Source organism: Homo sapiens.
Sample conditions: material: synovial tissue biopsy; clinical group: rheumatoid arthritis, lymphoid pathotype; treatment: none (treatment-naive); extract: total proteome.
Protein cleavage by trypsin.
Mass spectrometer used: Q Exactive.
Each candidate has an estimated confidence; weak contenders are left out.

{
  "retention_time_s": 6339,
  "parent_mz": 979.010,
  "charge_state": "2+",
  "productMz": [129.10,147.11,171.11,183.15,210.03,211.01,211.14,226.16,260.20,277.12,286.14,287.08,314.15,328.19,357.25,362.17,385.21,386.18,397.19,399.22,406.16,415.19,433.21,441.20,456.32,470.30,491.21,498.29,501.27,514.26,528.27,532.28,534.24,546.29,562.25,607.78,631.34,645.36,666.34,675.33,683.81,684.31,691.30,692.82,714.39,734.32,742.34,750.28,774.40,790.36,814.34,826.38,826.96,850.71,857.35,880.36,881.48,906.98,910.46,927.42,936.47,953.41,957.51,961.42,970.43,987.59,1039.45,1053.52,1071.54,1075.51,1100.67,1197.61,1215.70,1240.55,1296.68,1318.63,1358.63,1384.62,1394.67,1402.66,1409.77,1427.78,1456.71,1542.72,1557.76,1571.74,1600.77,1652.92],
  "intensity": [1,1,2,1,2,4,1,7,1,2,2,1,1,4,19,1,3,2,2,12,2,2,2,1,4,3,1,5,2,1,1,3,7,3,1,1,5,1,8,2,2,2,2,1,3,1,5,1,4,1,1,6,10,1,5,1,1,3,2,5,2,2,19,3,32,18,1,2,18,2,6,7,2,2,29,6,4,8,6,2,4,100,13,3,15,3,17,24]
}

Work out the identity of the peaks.
y1-H2O = 129.10 | y1 = 147.11 | int. LP-CO = 183.15 | int. LP = 211.14 | int. PK = 226.16 | y2 = 260.20 | b2-H2O = 287.08 | y3 = 357.25 | int. C[Carbamidomethyl]PK = 386.18 | int. PFST = 433.21 | int. PDDL = 441.20 | y4 = 456.32 | b9 2+ = 534.24 | b10 2+ = 607.78 | int. PFSTVV = 631.34 | int. PKPDDL = 666.34 | b12-H2O 2+ = 692.82 | y13 2+ = 714.39 | y15 2+ = 826.96 | b7 = 857.35 | y16 2+ = 906.98 | b8-NH3 = 953.41 | b8 = 970.43 | y9 = 987.59 | y10 = 1100.67 | y11 = 1215.70 | b12-H2O = 1384.62 | y13-H2O = 1409.77 | y13 = 1427.78 | b14 = 1600.77 | y15 = 1652.92

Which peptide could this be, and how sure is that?
[Carbamyl]-TC[Carbamidomethyl]PKPDDLPFSTVVPLK
Certainty: highly likely, 85%
Other possibilities: none

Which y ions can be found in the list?
y1, y2, y3, y4, y9, y10, y11, y13, y15 and y16.